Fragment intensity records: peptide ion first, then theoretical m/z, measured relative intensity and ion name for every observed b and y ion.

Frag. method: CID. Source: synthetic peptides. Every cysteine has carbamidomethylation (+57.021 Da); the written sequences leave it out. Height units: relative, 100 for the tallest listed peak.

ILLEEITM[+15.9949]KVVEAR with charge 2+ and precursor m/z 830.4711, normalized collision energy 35
(246.156,12) <y(2)>
(375.199,12) <y(3)>
(474.267,21) <y(4)>
(475.260,8) <y(8)^2+>
(573.336,21) <y(5)>
(596.324,8) <y(10)^2+>
(598.345,12) <b(5)>
(660.845,8) <y(11)^2+>
(701.430,25) <y(6)>
(711.429,8) <b(6)>
(717.387,54) <y(12)^2+>
(743.415,8) <b(13)^2+>
(773.929,25) <y(13)^2+>
(812.476,100) <b(7)>
(848.466,12) <y(7)>
(949.514,33) <y(8)>
(959.512,8) <b(8)>
(1062.598,25) <y(9)>
(1087.607,4) <b(9)>
(1186.675,21) <b(10)>
(1191.640,21) <y(10)>
(1285.744,17) <b(11)>
(1320.683,12) <y(11)>
(1414.786,25) <b(12)>
(1433.767,4) <y(12)>
(1485.823,4) <b(13)>

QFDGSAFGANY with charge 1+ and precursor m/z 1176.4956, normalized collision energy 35
(391.161,3) <b(3)>
(424.183,2) <y(4)>
(448.183,2) <b(4)>
(535.215,4) <b(5)>
(571.251,100) <y(5)>
(606.252,18) <b(6)>
(642.288,16) <y(6)>
(729.320,3) <y(7)>
(753.320,22) <b(7)>
(786.342,7) <y(8)>
(810.342,6) <b(8)>
(881.379,30) <b(9)>
(901.369,9) <y(9)>
(995.422,30) <b(10)>
(1048.437,3) <y(10)>

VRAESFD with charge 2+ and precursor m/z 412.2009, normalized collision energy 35
(134.045,27) <y(1)>
(256.177,6) <b(2)>
(281.113,14) <y(2)>
(327.214,1) <b(3)>
(345.682,20) <b(6)^2+>
(368.145,9) <y(3)>
(456.257,15) <b(4)>
(543.289,16) <b(5)>
(568.225,6) <y(5)>
(690.357,100) <b(6)>

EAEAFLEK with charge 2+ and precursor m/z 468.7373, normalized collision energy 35
(147.113,8) <y(1)>
(201.087,11) <b(2)>
(268.658,2) <y(4)^2+>
(276.155,26) <y(2)>
(330.130,2) <b(3)>
(368.697,11) <y(6)^2+>
(389.239,100) <y(3)>
(536.308,84) <y(4)>
(607.345,33) <y(5)>
(736.388,8) <y(6)>
(790.362,2) <b(7)>
(807.425,2) <y(7)>

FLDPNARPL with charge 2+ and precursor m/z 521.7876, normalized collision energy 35
(229.155,8) <y(2)>
(261.160,35) <b(2)>
(334.198,12) <y(6)^2+>
(376.187,70) <b(3)>
(385.256,5) <y(3)>
(391.711,41) <y(7)^2+>
(407.714,1) <b(7)^2+>
(448.253,2) <y(8)^2+>
(456.293,6) <y(4)>
(570.336,3) <y(5)>
(658.320,4) <b(6)>
(667.389,100) <y(6)>
(782.416,95) <y(7)>
(814.421,11) <b(7)>
(895.500,2) <y(8)>

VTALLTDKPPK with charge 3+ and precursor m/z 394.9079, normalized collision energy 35
(147.113,2) <y(1)>
(201.123,17) <b(2)>
(235.160,2) <y(4)^2+>
(244.166,4) <y(2)>
(272.160,1) <b(3)>
(341.218,6) <y(3)>
(343.198,3) <y(6)^2+>
(385.245,10) <b(4)>
(399.740,1) <y(7)^2+>
(456.282,9) <y(8)^2+>
(469.313,4) <y(4)>
(470.279,18) <b(9)^2+>
(491.800,100) <y(9)^2+>
(498.329,8) <b(5)>
(518.805,2) <b(10)^2+>
(542.324,48) <y(10)^2+>
(584.340,2) <y(5)>
(685.388,2) <y(6)>

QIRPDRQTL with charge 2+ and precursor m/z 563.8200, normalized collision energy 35
(365.198,6) <y(6)^2+>
(383.720,24) <b(6)^2+>
(398.251,18) <b(3)>
(447.749,24) <b(7)^2+>
(498.273,59) <b(8)^2+>
(499.791,12) <y(8)^2+>
(517.309,100) <y(4)>
(610.331,88) <b(5)>
(729.389,47) <y(6)>
(766.432,6) <b(6)>

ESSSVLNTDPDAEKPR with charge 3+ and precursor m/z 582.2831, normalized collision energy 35
(406.717,9) <y(7)^2+>
(464.230,13) <y(8)^2+>
(490.214,3) <b(5)>
(514.754,26) <y(9)^2+>
(571.775,49) <y(10)^2+>
(628.318,100) <y(11)^2+>
(677.852,16) <y(12)^2+>
(721.368,6) <y(13)^2+>
(764.884,6) <y(14)^2+>
(812.426,3) <y(7)>

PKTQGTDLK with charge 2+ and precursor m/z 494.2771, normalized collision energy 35
(147.113,4) <y(1)>
(226.155,23) <b(2)>
(260.197,73) <y(2)>
(327.203,3) <b(3)>
(375.224,2) <y(3)>
(421.224,3) <b(8)^2+>
(445.751,12) <y(8)^2+>
(455.261,5) <b(4)>
(476.271,26) <y(4)>
(512.283,3) <b(5)>
(533.293,9) <y(5)>
(613.330,5) <b(6)>
(661.352,6) <y(6)>
(728.357,100) <b(7)>
(762.399,55) <y(7)>
(841.441,10) <b(8)>
(890.494,2) <y(8)>

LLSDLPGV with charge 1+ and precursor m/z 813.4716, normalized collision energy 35
(272.160,18) <y(3)>
(314.207,1) <b(3)>
(385.245,4) <y(4)>
(429.234,36) <b(4)>
(542.318,100) <b(5)>
(587.304,4) <y(6)>
(639.371,6) <b(6)>
(696.393,6) <b(7)>

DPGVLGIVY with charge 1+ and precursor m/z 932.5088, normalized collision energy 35
(369.177,2) <b(4)>
(482.261,8) <b(5)>
(539.282,13) <b(6)>
(564.339,4) <y(5)>
(652.366,81) <b(7)>
(720.429,2) <y(7)>
(751.435,100) <b(8)>

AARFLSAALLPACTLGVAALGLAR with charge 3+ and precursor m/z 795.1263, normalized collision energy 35
(246.156,4) <y(2)>
(359.240,15) <y(3)>
(385.748,5) <y(8)^2+>
(394.724,4) <b(8)^2+>
(416.262,63) <y(4)>
(451.266,13) <b(9)^2+>
(470.801,5) <y(10)^2+>
(507.808,23) <b(10)^2+>
(521.324,2) <y(11)^2+>
(529.346,29) <y(5)>
(556.335,2) <b(11)^2+>
(559.335,3) <b(5)>
(591.853,3) <b(12)^2+>
(600.383,54) <y(6)>
(601.340,20) <y(12)^2+>
(636.858,3) <y(13)^2+>
(646.367,4) <b(6)>
(671.420,52) <y(7)>
(685.385,90) <y(14)^2+>
(717.404,7) <b(7)>
(722.392,35) <b(14)^2+>
(741.927,9) <y(15)^2+>
(770.488,58) <y(8)>
(778.935,47) <b(15)^2+>
(788.441,8) <b(8)>
(807.445,4) <b(16)^2+>
(827.510,71) <y(9)>
(833.987,3) <y(17)^2+>
(856.979,35) <b(17)^2+>
(869.506,4) <y(18)^2+>
(892.498,48) <b(18)^2+>
(901.525,40) <b(9)>
(913.022,8) <y(19)^2+>
(928.017,72) <b(19)^2+>
(940.594,17) <y(10)>
(969.564,3) <y(20)^2+>
(984.559,73) <b(20)^2+>
(1013.069,39) <b(21)^2+>
(1014.609,100) <b(10)>
(1041.641,12) <y(11)>
(1043.098,7) <y(21)^2+>
(1069.611,20) <b(22)^2+>
(1105.130,13) <b(23)^2+>
(1111.662,2) <b(11)>
(1182.699,2) <b(12)>
(1201.672,5) <y(12)>
(1272.709,2) <y(13)>
(1369.762,23) <y(14)>
(1443.778,1) <b(14)>
(1482.846,2) <y(15)>